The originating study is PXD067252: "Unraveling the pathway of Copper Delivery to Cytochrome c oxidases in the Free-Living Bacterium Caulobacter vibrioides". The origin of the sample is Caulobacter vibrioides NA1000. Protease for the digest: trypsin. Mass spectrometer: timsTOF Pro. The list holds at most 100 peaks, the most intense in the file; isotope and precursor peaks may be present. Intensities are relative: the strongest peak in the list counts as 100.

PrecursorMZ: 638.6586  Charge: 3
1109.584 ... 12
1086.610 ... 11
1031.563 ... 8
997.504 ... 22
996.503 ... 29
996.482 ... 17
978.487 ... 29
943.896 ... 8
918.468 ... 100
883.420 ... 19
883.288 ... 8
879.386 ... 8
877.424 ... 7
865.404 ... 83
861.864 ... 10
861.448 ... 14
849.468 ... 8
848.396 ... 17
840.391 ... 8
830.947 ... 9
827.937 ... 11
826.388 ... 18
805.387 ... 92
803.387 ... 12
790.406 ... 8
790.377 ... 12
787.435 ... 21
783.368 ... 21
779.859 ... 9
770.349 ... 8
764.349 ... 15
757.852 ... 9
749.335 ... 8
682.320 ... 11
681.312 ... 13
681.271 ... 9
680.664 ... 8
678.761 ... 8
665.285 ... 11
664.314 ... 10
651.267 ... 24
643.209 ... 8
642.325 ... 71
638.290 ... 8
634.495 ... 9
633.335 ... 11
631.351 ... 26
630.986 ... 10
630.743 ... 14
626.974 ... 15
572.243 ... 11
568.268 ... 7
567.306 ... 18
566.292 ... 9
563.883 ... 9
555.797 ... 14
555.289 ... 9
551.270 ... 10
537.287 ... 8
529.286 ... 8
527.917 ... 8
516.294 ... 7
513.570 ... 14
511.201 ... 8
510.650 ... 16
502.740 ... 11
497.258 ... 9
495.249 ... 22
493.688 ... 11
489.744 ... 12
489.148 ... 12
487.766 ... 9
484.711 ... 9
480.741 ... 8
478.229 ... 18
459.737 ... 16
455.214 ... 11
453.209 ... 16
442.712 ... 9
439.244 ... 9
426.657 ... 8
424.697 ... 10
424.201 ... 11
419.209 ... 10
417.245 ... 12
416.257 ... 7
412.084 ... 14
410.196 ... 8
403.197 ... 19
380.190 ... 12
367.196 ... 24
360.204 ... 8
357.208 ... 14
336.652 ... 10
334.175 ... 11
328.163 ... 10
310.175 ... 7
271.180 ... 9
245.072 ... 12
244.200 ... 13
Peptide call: VDHTDLTTLLYFQGYK
Reliability: 99%
Alternatives: none in contention
Modifications: none | Calculated mass: 1912.9571 Da | Bonds covered: 9 of 15 | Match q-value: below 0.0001 | From protein: Phosphoserine phosphatase (CCNA_02182, A0A0H3C974) | Residues: 271-286 | Taxon: Caulobacter vibrioides | Precursor neutral mass: 1912.954 Da
Labelled peaks: 310.175 (y2) | 367.196 (y3) | 403.197 (y6 2+) | 453.209 (b4) | 459.737 (y7 2+) | 478.229 (y4-NH3) | 489.744 (b9-H2O 2+) | 495.249 (y4) | 555.289 (b10 2+) | 642.325 (y5) | 681.312 (b6) | 682.320 (b6 iso1) | 764.349 (b7-H2O) | 805.387 (y6) | 865.404 (b8-H2O) | 883.420 (b8) | 918.468 (y7) | 978.487 (b9-H2O) | 996.503 (b9) | 997.504 (b9 iso1) | 1031.563 (y8) | 1109.584 (b10)